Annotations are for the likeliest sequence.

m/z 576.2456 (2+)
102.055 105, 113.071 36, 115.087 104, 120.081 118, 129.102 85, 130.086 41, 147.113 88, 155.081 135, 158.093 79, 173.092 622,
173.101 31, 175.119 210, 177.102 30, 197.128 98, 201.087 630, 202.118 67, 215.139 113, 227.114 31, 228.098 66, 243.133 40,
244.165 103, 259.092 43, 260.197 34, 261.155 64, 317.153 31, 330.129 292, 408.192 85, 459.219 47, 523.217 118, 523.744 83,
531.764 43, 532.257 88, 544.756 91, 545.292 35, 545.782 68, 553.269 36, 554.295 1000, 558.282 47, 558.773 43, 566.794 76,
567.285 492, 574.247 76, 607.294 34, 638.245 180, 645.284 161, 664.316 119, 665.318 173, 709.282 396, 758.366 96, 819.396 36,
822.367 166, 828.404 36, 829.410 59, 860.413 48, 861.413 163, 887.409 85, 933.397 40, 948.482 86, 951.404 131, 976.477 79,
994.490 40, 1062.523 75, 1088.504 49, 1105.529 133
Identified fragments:
147.113	y1 +K
261.155	y2 +N
408.192	y3 +M[+15.9949]
523.217	y4 +D
638.245	y5 +D
709.282	y6 +A
822.367	y7 +I
951.404	y8 +E
201.087	b2 +AE
330.129	b3 +E
129.102	y1-H2O
130.086	y1-NH3
459.219	y4-CH4SO
574.247	y5-CH4SO
645.284	y6-CH4SO
758.366	y7-CH4SO
887.409	y8-CH4SO
933.397	y8-H2O
173.092	a2
102.055	imm(E)
Likeliest peptide: AEEIADDM[+15.9949]NK (0.99)
Molecular formula: C45H74N12O21S | Theoretical neutral mass: 1150.4812 Da | Share of listed intensity explained: 43% | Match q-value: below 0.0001

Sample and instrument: The sample: organism: Arabidopsis thaliana; strain: Col-0; material: purified chloroplasts from rosette leaves; time: about 9 weeks after sowing; medium: potting mix, short day (10 h light); extract: PreOmics iST lysis, S-trap tryptic digest. Proteolysis was carried out with trypsin. Note that the data were acquired on Q Exactive HF with HCD fragmentation.